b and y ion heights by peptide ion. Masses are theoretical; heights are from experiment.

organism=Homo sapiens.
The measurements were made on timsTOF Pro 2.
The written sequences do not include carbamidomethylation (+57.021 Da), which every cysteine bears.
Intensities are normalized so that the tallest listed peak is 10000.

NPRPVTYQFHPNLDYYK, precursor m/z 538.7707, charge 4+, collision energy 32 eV
1) 310.176|7339 [y2]
2) 351.179|4724 [y5++]
3) 368.204|4473 [b3]
4) 525.256|9600 [y8++]
5) 588.266|7339 [y4]
6) 598.790|7188 [y9++]
7) 665.373|10000 [b6]
8) 701.350|4070 [y5]
9) 912.446|1909 [y7]
10) 956.495|9546 [b8]
11) 1049.505|2964 [y8]
12) 1196.573|7388 [y9]

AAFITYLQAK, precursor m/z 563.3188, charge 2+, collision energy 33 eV
1) 290.150|1179 [b3]
2) 346.208|2622 [y3]
3) 403.234|1752 [b4]
4) 459.293|1796 [y4]
5) 504.282|1245 [b5]
6) 622.356|3645 [y5]
7) 723.404|10000 [y6]
8) 836.488|2390 [y7]
9) 908.488|749 [b8]
10) 983.556|705 [y8]
11) 1054.593|1267 [y9]

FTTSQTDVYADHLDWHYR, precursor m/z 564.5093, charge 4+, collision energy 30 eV
1) 249.123|2922 [b2]
2) 331.164|4419 [y4++]
3) 338.182|2542 [y2]
4) 437.203|2067 [b4]
5) 445.219|3516 [y6++]
6) 475.241|2067 [y3]
7) 513.749|4204 [y7++]
8) 565.262|3420 [b5]
9) 571.262|760 [y8++]
10) 606.781|1924 [y9++]
11) 661.320|2756 [y4]
12) 688.313|10000 [y10++]
13) 737.847|4441 [y11++]
14) 776.347|3135 [y5]
15) 781.336|1331 [b7]
16) 795.360|3491 [y12++]
17) 845.884|3635 [y13++]
18) 880.405|3943 [b8]
19) 889.432|855 [y6]
20) 1026.490|3586 [y7]
21) 1141.517|1733 [y8]